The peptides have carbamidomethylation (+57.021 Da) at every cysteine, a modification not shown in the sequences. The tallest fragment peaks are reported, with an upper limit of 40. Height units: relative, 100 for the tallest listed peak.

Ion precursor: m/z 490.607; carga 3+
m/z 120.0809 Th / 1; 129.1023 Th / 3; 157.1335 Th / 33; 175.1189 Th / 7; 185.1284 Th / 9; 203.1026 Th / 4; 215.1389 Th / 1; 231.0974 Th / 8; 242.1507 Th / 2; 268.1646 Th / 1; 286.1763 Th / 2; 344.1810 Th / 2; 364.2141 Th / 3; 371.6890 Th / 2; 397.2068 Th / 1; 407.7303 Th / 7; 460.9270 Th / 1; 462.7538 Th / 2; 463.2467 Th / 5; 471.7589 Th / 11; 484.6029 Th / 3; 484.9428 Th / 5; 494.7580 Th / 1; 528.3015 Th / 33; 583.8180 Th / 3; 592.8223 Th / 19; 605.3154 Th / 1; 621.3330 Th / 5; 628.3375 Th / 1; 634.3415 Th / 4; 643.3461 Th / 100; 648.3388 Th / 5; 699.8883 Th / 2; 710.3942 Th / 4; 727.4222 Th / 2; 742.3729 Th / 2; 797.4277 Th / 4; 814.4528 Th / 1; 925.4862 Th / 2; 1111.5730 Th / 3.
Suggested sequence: AITELQSPALRDR
Conf.: near certain
PTMs: none
Calculated mass: 1468.7998 Da
Explained intensity: 90%
Bond coverage: 7 of 12
Observed mass: 1468.799 Da
Fragment assignments:
m/z 120.0809 Th / 1 ?; 129.1023 Th / 3 ?; 157.1335 Th / 33 a2; 175.1189 Th / 7 y1; 185.1284 Th / 9 b2; 203.1026 Th / 4 internal TE-CO; 215.1389 Th / 1 internal IT; 231.0974 Th / 8 internal TE; 242.1507 Th / 2 internal LQ; 268.1646 Th / 1 b3-H2O; 286.1763 Th / 2 b3; 344.1810 Th / 2 internal ITE; 364.2141 Th / 3 y6 2+; 371.6890 Th / 2 ?; 397.2068 Th / 1 b4-H2O; 407.7303 Th / 7 y7 2+; 460.9270 Th / 1 ?; 462.7538 Th / 2 y8-H2O 2+; 463.2467 Th / 5 y8-NH3 2+; 471.7589 Th / 11 y8 2+; 484.6029 Th / 3 precursor-H2O 3+; 484.9428 Th / 5 ?; 494.7580 Th / 1 ?; 528.3015 Th / 33 b5; 583.8180 Th / 3 y10-H2O 2+; 592.8223 Th / 19 y10 2+; 605.3154 Th / 1 ?; 621.3330 Th / 5 ?; 628.3375 Th / 1 ?; 634.3415 Th / 4 y11-H2O 2+; 643.3461 Th / 100 y11 2+; 648.3388 Th / 5 ?; 699.8883 Th / 2 y12 2+; 710.3942 Th / 4 y6-NH3; 727.4222 Th / 2 y6; 742.3729 Th / 2 ?; 797.4277 Th / 4 y7-NH3; 814.4528 Th / 1 y7; 925.4862 Th / 2 y8-NH3; 1111.5730 Th / 3 ?.

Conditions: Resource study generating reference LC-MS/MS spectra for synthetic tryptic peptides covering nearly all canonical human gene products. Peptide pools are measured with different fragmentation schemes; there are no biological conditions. Fragmentation mode: HCD. The peptides are synthetic standards.